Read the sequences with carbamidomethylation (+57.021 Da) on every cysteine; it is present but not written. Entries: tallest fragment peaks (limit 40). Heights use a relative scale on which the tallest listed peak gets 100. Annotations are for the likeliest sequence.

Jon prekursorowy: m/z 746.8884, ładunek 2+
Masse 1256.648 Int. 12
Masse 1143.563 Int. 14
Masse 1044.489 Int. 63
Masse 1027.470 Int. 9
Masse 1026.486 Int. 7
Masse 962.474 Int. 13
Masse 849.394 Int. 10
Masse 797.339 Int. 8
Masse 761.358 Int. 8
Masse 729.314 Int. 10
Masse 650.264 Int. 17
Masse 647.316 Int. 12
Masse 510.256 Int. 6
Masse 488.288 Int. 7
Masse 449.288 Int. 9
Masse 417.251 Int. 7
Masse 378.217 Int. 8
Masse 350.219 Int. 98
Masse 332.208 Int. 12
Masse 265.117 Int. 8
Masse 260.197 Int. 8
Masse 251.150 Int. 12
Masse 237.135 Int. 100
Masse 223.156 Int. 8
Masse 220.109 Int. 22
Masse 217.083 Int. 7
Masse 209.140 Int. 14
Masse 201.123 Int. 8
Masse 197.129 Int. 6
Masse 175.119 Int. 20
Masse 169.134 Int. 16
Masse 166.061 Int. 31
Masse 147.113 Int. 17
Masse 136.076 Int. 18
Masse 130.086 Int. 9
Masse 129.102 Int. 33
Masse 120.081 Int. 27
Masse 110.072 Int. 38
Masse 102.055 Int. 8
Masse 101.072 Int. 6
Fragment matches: 147.11 = y1 +K, 510.26 = y4 +DFT, 647.32 = y5 +H, 761.36 = y6 +N, 1044.49 = y8 +PW, 1143.56 = y9 +V, 1256.65 = y10 +L, 237.14 = b2 +VH, 350.22 = b3 +L, 449.29 = b4 +V, 129.10 = y1-H2O, 130.09 = y1-NH3, 1026.49 = y8-H2O, 1027.47 = y8-NH3, 332.21 = b3-H2O, 209.14 = a2, 169.13 = int. VP-CO, 197.13 = int. VP, 223.16 = int. HL-CO, 251.15 = int. HL, 797.34 = int. PWNHDF, 110.07 = H immonium, 120.08 = F immonium
Possible identities:
* VHLVPWNHDFTK (0.99)
Chemical formula: C71H101N19O17; Mass error: -0.0 ppm; Matched intensity: 72%; Bond coverage: 7 of 11; Species: Homo sapiens; Precursor neutral mass: 1491.762 Da; Residues the ladder does not order: V1-H2, P5-W6, D9-T11

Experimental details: Derived from Homo sapiens. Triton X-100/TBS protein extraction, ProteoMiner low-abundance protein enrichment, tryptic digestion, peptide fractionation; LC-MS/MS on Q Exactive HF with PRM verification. Sample details: material: liver tissue; method: LC-MS/MS, Q Exactive HF. Fragmentation: HCD.